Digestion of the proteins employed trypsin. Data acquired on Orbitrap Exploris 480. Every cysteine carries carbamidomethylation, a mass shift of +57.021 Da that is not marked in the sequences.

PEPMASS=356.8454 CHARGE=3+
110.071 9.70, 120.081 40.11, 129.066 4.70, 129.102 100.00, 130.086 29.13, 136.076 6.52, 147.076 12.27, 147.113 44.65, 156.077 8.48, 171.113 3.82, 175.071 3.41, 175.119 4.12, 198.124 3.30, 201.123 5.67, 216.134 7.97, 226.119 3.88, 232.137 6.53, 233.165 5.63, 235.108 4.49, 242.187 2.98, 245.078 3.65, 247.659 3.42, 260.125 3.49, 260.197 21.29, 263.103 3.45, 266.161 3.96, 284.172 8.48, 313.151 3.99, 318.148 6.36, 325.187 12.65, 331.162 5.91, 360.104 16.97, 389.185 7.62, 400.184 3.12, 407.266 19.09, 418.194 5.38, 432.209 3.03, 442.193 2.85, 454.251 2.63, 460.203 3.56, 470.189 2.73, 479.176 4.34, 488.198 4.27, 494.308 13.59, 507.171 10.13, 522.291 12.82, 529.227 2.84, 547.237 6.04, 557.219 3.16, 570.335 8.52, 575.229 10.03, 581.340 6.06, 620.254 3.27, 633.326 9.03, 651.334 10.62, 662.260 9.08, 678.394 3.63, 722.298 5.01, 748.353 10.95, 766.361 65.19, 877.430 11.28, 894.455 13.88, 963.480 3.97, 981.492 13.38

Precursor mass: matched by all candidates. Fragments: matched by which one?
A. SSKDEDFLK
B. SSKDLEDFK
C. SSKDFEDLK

A
How many b and y ions does each candidate match? 12 for A, 7 for B and 8 for C.

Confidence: near certain
Ion assignments: imm F (120.081) | y1-H2O (129.102) | y1-NH3 (130.086) | a2 (147.076) | y1 (147.113) | b2 (175.071) | internal-SK-H2O (198.124) | internal-SK (216.134) | internal-DF-CO (235.108) | y2-H2O (242.187) | internal-DE (245.078) | y2 (260.197) | internal-DF (263.103) | internal-SKD-H2O (313.151) | internal-SKD (331.162) | internal-DED (360.104) | b4-H2O (400.184) | y3 (407.266) | b4 (418.194) | internal-SKDE (460.203) | internal-KDED (488.198) | internal-DEDF (507.171) | y4 (522.291) | b5-H2O (529.227) | b5 (547.237) | y5-H2O (633.326) | y5 (651.334) | b6 (662.260) | y6-H2O (748.353) | y6 (766.361) | y7-NH3 (877.430) | y7 (894.455) | y8-H2O (963.480) | y8 (981.492)